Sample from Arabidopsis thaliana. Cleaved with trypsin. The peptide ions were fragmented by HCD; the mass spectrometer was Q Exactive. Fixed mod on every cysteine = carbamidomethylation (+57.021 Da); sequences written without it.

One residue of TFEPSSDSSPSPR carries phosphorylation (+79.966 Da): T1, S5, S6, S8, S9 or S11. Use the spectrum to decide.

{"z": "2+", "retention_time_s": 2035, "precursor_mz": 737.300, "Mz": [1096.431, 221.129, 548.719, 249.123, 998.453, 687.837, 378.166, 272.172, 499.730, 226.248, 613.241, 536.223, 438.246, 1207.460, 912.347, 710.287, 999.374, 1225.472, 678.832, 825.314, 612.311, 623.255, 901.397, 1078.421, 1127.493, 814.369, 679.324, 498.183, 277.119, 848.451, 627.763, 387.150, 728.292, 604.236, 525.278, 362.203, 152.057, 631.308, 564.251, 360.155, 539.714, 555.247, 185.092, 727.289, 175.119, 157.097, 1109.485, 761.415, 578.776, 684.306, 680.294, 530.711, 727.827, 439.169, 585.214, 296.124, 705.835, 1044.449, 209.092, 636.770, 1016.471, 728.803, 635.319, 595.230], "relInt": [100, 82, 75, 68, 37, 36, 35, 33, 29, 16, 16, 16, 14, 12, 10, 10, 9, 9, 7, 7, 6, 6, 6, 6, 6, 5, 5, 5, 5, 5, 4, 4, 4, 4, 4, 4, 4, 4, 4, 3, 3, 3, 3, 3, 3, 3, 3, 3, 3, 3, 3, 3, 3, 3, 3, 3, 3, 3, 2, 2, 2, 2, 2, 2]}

Looking at y3 at 439.169 and y4 at 536.223, the match is with S11, not with S9. The assignment to S11 agrees with y3 at 439.169, y4 at 536.223 and y5 at 623.255, while the assignment to S8 does not. Supporting ion data: y4 at 536.223, y6 at 710.287 and y7 at 825.314. Fit: S11, not S6. The site turns out to be S11: TFEPSSDSSPS[Phospho]PR.

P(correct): 99%
Peaks accounted for:
157.097: int(PS-CO)
175.119: y1
185.092: int(PS)
221.129: a2
249.123: b2
272.172: y2
277.119: int(FE)
360.155: b3-H2O
378.166: b3
387.150: int(PSSD)
438.246: y4-H3PO4
439.169: y3
499.730: y10-H3PO4++
525.278: y5-H3PO4
536.223: y4
539.714: y10-H2O++
548.719: y10++
564.251: y11-H3PO4++
604.236: y11-H2O++
612.311: y6-H3PO4
613.241: y11++
623.255: y5
710.287: y6
728.292: precursor-H2O++
814.369: y8-H3PO4
825.314: y7
901.397: y9-H3PO4
912.347: y8
998.453: y10-H3PO4
999.374: y9
1078.421: y10-H2O
1096.431: y10
1127.493: y11-H3PO4
1207.460: y11-H2O
1225.472: y11